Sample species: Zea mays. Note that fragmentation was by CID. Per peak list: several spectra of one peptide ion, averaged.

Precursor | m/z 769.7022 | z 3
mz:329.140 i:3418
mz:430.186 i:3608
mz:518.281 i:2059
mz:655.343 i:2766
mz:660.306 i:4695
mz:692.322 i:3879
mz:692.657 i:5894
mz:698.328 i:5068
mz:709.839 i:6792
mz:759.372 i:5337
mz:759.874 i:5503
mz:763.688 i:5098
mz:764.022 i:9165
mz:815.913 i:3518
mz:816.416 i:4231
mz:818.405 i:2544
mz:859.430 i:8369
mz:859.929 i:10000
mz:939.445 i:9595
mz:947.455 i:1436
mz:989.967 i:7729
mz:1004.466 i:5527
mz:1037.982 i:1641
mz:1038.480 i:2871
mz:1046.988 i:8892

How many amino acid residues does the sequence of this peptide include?
Number of residues: 22.

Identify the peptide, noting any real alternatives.
* DVNTC[+57.0215]SLVVDTVGEYHSGVGAK, secure, 99%

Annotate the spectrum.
{"859.929": "y17^2 13C", "939.445": "y18^2", "764.022": "parent-17^3", "1046.988": "y20^2", "859.430": "y17^2", "989.967": "y19^2", "709.839": "y14^2", "1004.466": "y10", "759.874": "y15^2 13C", "759.372": "y15^2", "763.688": "parent-18^3", "698.328": "y20^3", "660.306": "y13^2", "816.416": "y16^2 13C", "430.186": "b4", "815.913": "y16^2", "329.140": "b3", "1038.480": "y20-17^2", "655.343": "y7", "818.405": "y8", "518.281": "y6", "1037.982": "y20-18^2"}